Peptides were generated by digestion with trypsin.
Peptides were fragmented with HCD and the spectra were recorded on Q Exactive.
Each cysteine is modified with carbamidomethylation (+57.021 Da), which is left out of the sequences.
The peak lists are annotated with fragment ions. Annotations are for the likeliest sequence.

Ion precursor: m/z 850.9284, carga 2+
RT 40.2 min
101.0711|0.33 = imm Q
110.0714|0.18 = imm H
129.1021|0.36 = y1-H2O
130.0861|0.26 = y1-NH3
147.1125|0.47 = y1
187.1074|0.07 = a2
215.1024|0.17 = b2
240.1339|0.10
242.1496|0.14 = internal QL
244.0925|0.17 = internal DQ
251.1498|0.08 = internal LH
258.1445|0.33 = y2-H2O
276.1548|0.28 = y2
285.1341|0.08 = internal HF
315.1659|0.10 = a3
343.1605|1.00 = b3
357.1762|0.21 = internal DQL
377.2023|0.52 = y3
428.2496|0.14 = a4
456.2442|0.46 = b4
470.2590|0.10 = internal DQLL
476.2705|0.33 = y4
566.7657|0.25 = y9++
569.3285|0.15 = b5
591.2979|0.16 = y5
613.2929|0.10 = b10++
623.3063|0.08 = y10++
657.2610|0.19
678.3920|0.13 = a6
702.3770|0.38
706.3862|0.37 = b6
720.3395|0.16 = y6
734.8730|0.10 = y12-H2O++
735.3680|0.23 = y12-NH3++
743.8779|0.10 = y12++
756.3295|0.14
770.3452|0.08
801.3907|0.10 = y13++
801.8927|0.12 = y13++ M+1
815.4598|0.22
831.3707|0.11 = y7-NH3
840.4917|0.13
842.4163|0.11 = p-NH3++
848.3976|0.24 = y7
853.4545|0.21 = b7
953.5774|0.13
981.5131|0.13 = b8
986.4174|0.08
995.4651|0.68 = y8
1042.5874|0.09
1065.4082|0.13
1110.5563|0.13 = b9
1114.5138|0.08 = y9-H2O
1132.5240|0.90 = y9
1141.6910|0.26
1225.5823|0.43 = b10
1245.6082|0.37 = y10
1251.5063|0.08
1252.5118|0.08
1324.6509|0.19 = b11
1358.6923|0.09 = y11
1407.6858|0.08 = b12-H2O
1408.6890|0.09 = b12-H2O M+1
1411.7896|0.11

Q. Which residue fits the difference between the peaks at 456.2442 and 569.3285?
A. Difference 113.0843, in line with leucine or isoleucine (L/I) (residue mass 113.0841).

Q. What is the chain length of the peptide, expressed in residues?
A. Peptide length = 14 residues.

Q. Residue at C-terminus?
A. K, that is, lysine.

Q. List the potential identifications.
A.
1. VDQLLHFQEDVTEK - 99%

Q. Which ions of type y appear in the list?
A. y1, y2, y3, y4, y5, y6, y7, y8, y9, y10, y11, y12 and y13.

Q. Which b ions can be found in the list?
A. b2, b3, b4, b5, b6, b7, b8, b9, b10 and b11.

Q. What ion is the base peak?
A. For m/z 343.1605, the assignment is b3: the first 3 residues (VDQ), charge 1+.

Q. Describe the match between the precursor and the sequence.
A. Expected m/z 850.9281; deviation +0.3 ppm.